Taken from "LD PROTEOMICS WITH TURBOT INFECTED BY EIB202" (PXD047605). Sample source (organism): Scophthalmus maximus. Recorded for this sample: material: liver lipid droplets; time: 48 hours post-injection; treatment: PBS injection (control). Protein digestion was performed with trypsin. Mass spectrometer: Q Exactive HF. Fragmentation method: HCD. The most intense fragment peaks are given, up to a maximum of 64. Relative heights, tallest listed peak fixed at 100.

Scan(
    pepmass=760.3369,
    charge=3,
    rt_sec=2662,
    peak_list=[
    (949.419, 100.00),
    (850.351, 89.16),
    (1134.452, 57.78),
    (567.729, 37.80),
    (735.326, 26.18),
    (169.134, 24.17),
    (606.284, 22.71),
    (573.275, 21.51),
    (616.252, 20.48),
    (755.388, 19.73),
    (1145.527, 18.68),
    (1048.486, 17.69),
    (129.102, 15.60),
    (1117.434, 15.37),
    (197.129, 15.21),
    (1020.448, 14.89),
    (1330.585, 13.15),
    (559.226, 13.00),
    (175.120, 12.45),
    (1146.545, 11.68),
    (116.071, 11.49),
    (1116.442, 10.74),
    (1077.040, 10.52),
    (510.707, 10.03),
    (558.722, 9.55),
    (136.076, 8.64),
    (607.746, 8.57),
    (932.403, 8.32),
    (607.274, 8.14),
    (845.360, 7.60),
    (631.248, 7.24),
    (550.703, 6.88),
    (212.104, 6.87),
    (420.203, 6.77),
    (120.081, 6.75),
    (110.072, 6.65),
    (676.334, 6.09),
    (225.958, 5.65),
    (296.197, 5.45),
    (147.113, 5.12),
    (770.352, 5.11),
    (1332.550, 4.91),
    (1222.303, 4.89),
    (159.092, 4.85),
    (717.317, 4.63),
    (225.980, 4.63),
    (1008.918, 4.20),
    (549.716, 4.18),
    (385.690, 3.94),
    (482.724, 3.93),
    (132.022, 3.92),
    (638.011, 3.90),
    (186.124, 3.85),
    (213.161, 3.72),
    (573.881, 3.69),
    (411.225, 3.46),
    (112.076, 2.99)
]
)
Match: NPEYHGFSSDPVVDEWNMR, fairly confident
Precursor mass error: +6.1 ppm; Explained intensity: 74%; Bonds covered: 11 of 18; Neutral mass: 2277.989 Da
Peak annotations: 110.07 imm. H, 120.08 imm. F, 136.08 imm. Y, 159.09 imm. W, 169.13 int. PV-CO, 175.12 y1, 197.13 int. PV, 212.10 b2, 296.20 int. PVV, 411.23 int. DPVV, 420.20 y3, 558.72 b10-H2O++, 559.23 b10-H2O++ isotope, 567.73 b10++, 573.28 y9++, 606.28 y4, 607.75 b11-NH3++, 616.25 b11++, 717.32 y5-H2O, 735.33 y5, 845.36 b7, 850.35 y6, 932.40 b8, 949.42 y7, 1048.49 y8, 1116.44 b10-H2O, 1117.43 b10-NH3, 1134.45 b10, 1330.59 b12